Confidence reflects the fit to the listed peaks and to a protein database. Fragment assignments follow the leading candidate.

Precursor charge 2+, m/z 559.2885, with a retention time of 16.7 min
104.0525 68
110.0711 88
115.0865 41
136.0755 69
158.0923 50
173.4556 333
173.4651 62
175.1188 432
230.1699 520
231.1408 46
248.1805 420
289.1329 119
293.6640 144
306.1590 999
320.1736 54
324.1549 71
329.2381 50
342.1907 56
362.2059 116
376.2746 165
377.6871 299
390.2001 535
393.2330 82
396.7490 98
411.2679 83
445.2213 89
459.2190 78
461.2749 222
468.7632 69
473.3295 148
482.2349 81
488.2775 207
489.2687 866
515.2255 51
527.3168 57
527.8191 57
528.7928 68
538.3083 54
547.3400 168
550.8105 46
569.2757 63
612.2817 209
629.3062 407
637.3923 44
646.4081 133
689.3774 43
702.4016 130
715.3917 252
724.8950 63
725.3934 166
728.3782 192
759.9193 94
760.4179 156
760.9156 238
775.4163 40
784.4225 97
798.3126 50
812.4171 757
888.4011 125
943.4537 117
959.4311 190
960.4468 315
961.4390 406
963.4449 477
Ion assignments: y1 (175.12), y2 (306.16), y5 (629.31), y6 (728.38), b1 (390.20), b2 (489.27), b5 (812.42), b6 (943.45), y1-NH3 (158.09), y2-NH3 (289.13), y4-NH3 (515.23), y5-NH3 (612.28), a1 (362.21), a2 (461.27), a5 (784.42), PPE internal (324.15), immonium M (104.05), whole tag (230.17)
Match: (+229.16)-C(+57.02)VPPEMR
Confidence: very likely
PTMs: a TMT 6/10/11-plex tag on the N-terminus and carbamidomethylation on C1 | Chemical formula: C44[13C]4H81N12[15N]O13S2 | Calculated mass: 1116.5623 Da | Bond coverage: 4 of 6 | Organism: Homo sapiens

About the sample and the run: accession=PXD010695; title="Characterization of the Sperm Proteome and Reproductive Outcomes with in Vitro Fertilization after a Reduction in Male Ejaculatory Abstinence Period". Organism(s): Homo sapiens. Recorded for this sample: material: sperm from semen; clinical group: normal. The proteins had been digested by trypsin. The fragmentation method was HCD, and the measurements were made on Orbitrap Fusion.